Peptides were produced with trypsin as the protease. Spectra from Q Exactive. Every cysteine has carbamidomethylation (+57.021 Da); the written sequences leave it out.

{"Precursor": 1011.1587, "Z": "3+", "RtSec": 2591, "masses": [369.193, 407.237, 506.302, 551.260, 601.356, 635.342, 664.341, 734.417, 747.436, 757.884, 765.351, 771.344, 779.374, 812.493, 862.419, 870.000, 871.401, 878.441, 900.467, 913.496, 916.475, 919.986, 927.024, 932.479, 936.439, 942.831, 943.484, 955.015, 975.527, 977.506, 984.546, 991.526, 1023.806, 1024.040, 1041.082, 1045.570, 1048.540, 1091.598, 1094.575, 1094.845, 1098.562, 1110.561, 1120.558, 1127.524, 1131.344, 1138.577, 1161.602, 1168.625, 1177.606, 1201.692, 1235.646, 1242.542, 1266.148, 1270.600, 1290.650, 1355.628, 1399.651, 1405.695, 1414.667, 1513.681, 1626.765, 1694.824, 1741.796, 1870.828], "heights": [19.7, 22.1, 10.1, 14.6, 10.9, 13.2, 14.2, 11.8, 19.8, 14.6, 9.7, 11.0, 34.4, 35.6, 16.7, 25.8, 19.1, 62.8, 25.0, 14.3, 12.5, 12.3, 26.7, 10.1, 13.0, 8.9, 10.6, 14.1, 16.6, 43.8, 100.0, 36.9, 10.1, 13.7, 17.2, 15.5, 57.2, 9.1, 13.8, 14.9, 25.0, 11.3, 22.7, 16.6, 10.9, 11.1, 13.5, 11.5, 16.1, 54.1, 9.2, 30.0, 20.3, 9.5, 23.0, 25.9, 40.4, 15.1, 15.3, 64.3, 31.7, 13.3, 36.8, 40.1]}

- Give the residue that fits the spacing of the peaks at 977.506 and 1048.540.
  With a residue mass of 71.037, alanine (A) matches the gap of 71.034.

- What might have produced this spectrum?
    VTWLEDRPSGEENLDELANEVEVLM(+15.99)K (firm)

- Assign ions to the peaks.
  407.24  y3
506.30  y4
635.34  y5
734.42  y6
977.51  y8
1048.54  y9
1161.60  y10
1290.65  y11
1405.70  y12
900.47  b7
1270.60  b11
1399.65  b12
1513.68  b13
1626.77  b14
1741.80  b15
871.40  b15(2+)
1870.83  b16
913.50  y8-CH4SO
369.19  b3-H2O